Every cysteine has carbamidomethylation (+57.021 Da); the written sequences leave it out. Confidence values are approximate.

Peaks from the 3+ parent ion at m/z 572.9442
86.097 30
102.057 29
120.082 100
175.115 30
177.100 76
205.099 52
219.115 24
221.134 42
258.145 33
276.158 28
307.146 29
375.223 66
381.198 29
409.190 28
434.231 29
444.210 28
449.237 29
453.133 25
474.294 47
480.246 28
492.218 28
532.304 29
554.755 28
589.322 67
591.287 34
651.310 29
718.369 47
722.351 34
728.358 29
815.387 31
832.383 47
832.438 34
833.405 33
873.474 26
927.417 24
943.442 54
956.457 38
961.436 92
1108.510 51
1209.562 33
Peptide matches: {"GFGFVTFENEDVVEK": 0.99}
Elemental formula: C79H113N17O26 | Calculated mass: 1715.8043 Da | Share of listed intensity explained: 57% | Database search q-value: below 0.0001 | Protein's organism: Homo sapiens
Fragment assignments:
Imm-F 120.082
y8+ 961.436
a2+ 177.100
y5+ 589.322
y3+ 375.223
y8-H2O+ 943.442
b2+ 205.099
y9+ 1108.510
y4+ 474.294
y6+ 718.369
b6-H2O+ 591.287
y2-H2O+ 258.145
y10+ 1209.562
y7-NH3+ 815.387
y12++ 728.358
b4+ 409.190
y9++ 554.755
y2+ 276.158

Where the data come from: Sample source (organism): Homo sapiens. Sample conditions: strain: 585A1 induced pluripotent stem cell line; material: cells. Proteins were digested with trypsin. Analysis was carried out on TripleTOF 5600.